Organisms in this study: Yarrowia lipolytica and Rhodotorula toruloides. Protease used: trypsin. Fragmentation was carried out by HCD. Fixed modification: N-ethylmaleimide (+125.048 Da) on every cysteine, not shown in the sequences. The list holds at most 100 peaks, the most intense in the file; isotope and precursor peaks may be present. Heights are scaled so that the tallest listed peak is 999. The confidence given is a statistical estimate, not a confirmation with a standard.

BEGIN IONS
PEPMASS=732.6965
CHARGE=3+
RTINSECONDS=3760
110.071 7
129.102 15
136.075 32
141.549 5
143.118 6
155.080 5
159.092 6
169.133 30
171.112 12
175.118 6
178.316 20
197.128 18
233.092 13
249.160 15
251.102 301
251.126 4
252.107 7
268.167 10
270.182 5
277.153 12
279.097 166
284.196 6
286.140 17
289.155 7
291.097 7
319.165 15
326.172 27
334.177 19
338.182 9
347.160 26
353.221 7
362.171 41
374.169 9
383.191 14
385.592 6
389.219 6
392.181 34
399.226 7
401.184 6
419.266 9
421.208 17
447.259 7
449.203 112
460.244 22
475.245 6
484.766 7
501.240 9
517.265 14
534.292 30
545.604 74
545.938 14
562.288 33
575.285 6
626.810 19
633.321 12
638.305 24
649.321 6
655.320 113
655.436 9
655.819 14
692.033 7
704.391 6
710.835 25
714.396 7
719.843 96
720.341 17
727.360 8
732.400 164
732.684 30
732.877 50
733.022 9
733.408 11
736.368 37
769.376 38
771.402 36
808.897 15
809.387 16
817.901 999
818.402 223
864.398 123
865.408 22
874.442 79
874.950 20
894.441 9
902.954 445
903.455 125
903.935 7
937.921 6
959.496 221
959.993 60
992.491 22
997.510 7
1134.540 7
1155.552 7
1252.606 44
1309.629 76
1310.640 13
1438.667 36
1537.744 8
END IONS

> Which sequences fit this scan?
DYLGLPVEGPYKPEHYRY - 0.99

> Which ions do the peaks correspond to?
| m/z | ion |
|---|---|
| 110.07 | imm H |
| 136.08 | imm Y |
| 143.12 | internal-LG-CO |
| 155.08 | internal-GP |
| 169.13 | internal-PV-CO |
| 171.11 | internal-LG |
| 197.13 | internal-PV |
| 249.16 | internal-YL-CO |
| 251.10 | a2 |
| 251.13 | y3++ |
| 252.11 | a2 isotope |
| 268.17 | internal-GLP |
| 277.15 | internal-YL |
| 279.10 | b2 |
| 284.20 | internal-LGL |
| 286.14 | internal-VEG |
| 326.17 | internal-PVE |
| 334.18 | internal-YLG |
| 338.18 | y2 |
| 374.17 | b3-H2O |
| 383.19 | internal-PVEG |
| 389.22 | internal-PYK |
| 392.18 | b3 |
| 421.21 | a4 |
| 447.26 | internal-YLGL |
| 449.20 | b4 |
| 501.24 | y3 |
| 534.29 | a5 |
| 562.29 | b5 |
| 626.81 | y9++ |
| 638.31 | y4 |
| 655.32 | y10++ |
| 655.82 | y10++ isotope |
| 710.84 | y11-H2O++ |
| 719.84 | y11++ |
| 720.34 | y11++ isotope |
| 769.38 | y12++ |
| 808.90 | y13-H2O++ |
| 809.39 | y13-NH3++ |
| 817.90 | y13++ |
| 818.40 | y13++ isotope |
| 864.40 | y6 |
| 865.41 | y6 isotope |
| 874.44 | y14++ |
| 874.95 | y14++ isotope |
| 894.44 | y15-NH3++ |
| 902.95 | y15++ |
| 903.46 | y15++ isotope |
| 959.50 | y16++ |
| 959.99 | y16++ isotope |
| 992.49 | y7 |
| 1155.55 | y8 |
| 1252.61 | y9 |
| 1309.63 | y10 |
| 1310.64 | y10 isotope |
| 1438.67 | y11 |
| 1537.74 | y12 |

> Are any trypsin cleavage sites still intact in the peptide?
The peptide has 1, after R17.